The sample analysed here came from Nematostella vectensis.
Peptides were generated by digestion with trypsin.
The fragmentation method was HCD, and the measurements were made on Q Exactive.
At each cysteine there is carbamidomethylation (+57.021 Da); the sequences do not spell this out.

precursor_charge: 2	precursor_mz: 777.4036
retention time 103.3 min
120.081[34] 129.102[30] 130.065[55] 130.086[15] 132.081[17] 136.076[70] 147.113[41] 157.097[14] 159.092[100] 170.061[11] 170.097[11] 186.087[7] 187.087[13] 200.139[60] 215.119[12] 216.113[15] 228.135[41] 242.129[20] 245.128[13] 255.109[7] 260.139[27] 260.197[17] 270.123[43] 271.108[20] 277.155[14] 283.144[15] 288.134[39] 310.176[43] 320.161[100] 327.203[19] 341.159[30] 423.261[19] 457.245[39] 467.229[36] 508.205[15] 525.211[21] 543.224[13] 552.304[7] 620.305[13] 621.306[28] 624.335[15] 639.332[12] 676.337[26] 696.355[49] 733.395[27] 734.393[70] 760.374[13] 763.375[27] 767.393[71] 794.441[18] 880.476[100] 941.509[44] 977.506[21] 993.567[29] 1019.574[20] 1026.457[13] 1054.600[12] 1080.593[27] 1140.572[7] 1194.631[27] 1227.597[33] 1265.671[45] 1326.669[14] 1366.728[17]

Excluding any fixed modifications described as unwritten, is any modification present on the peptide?
Nope.

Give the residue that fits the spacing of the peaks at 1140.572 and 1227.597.
The residue mass of serine (S) is 87.032, which matches the gap of 87.025.

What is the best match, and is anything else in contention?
{"NIVSYTLSPFEQR": "90%"}

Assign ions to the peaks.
[(136.08, "immonium Y"), (200.14, "a2"), (310.18, "b3-NH3"), (228.14, "b2"), (120.08, "immonium F"), (1227.60, "y10"), (763.38, "y6"), (676.34, "y5"), (977.51, "y8"), (327.20, "b3"), (1326.67, "y11"), (1140.57, "y9")]
Probably co-isolated: WTANSILAGSEYLK [z=2] - y1 147.11, y2 260.20, b2 288.13, y3 423.26, y4 552.30, y5 639.33, y6 696.36, y7 767.39, y8 880.48, y9 993.57, y10 1080.59, y11 1194.63, y12 1265.67, y13 1366.73